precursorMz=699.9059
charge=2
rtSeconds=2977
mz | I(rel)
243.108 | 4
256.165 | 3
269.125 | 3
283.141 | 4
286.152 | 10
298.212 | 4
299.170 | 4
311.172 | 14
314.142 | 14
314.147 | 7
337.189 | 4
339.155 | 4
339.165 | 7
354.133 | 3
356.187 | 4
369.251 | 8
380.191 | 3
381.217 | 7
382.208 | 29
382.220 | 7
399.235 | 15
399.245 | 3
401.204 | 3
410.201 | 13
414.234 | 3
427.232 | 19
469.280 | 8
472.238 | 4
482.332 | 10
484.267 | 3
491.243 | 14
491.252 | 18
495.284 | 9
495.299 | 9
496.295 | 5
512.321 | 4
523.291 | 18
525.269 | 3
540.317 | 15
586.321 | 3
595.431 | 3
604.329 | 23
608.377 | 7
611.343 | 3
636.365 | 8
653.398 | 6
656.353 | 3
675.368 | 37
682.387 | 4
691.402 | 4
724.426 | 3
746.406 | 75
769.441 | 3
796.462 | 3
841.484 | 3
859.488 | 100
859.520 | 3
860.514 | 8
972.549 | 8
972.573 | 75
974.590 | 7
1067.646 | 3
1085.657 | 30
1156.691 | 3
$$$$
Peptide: AGNALLIAALSAEGK
Probability: 99%
Competing matches: n/a
Modifications: none | Chemical formula: C61H107N17O20 | Monoisotopic mass: 1397.7878 Da | Explained intensity: 69% | Protein match: UDP-N-acetylglucosamine 1-carboxyvinyltransferase (murA, A0A3M7TIF0) | Location: 391-405 | Neutral mass: 1397.797 Da
Annotation: 243.11 b3, 256.17 int. IAA, 286.15 a4, 298.21 int. ALL, 299.17 int. NAL, 314.15 b4, 369.25 int. LIAA, 399.24 a5, 401.20 int. LSAE, 410.20 b5-NH3, 427.23 b5, 491.24 y5, 512.32 a6, 523.29 b6-NH3, 540.32 b6, 586.32 y6-H2O, 604.33 y6, 636.37 b7-NH3, 653.40 b7, 675.37 y7, 724.43 b8, 746.41 y8, 841.48 y9-H2O, 859.49 y9, 972.57 y10, 1067.65 y11-H2O, 1085.66 y11, 1156.69 y12

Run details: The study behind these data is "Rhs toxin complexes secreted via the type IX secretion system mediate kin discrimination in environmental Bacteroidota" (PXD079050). Species sampled: Chryseobacterium nematophagum. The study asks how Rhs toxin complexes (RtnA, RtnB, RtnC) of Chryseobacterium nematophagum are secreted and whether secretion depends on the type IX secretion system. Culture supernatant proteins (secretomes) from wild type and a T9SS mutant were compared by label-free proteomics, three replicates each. Conditions of this sample: material: culture supernatant (secreted proteins); time: overnight culture; extract: TCA precipitation. For digestion, trypsin was used. Acquisition was done on timsTOF HT.